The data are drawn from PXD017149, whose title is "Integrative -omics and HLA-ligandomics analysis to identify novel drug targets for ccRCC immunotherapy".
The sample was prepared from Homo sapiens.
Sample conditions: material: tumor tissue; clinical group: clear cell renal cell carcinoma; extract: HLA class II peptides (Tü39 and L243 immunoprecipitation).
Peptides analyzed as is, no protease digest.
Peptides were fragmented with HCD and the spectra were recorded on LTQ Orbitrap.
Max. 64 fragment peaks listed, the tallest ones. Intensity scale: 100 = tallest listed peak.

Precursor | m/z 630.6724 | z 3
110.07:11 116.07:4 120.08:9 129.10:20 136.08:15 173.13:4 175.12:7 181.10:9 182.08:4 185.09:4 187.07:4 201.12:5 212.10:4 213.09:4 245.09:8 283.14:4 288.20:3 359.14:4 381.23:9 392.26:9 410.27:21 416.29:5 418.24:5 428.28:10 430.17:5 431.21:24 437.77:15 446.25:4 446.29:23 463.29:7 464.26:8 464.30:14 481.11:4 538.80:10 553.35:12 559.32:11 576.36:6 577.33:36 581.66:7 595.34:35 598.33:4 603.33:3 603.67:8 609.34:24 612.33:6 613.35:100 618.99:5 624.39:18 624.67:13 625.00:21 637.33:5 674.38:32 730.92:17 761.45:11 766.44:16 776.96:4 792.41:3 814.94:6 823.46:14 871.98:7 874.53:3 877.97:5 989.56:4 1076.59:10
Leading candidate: M[Oxidation]PNALSALSDLHAHKLR
Certainty: 0.99
Molecular formula: C81H136N26O24S; Precursor mass error: +0.6 ppm; Intensity explained: 48%; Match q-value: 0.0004; Source protein: Hemoglobin subunit alpha (HBA1, P69905); Location: 77-93; Measured neutral mass: 1888.995 Da; Residues whose order the peaks leave open: S6-A7
Labelled peaks: H immonium at 110.07 | int. LS-CO at 173.13 | y1 at 175.12 | b2-CH4SO at 181.10 | int. LS at 201.12 | int. PN at 212.10 | b2 at 245.09 | int. PNA at 283.14 | y2 at 288.20 | b3 at 359.14 | y6²⁺ at 381.23 | y3 at 416.29 | b4 at 430.17 | y7²⁺ at 437.77 | y9²⁺ at 538.80 | y4 at 553.35 | y16³⁺ at 581.66 | y10²⁺ at 595.34 | precursor-CH4SO³⁺ at 609.34 | y5 at 624.39 | precursor-H2O³⁺ at 624.67 | precursor-NH3³⁺ at 625.00 | b7-CH4SO at 637.33 | y12²⁺ at 674.38 | y13²⁺ at 730.92 | y6 at 761.45 | y14²⁺ at 766.44 | y15-NH3²⁺ at 814.94 | y15²⁺ at 823.46 | y16²⁺ at 871.98 | y7 at 874.53 | y8 at 989.56 | y9 at 1076.59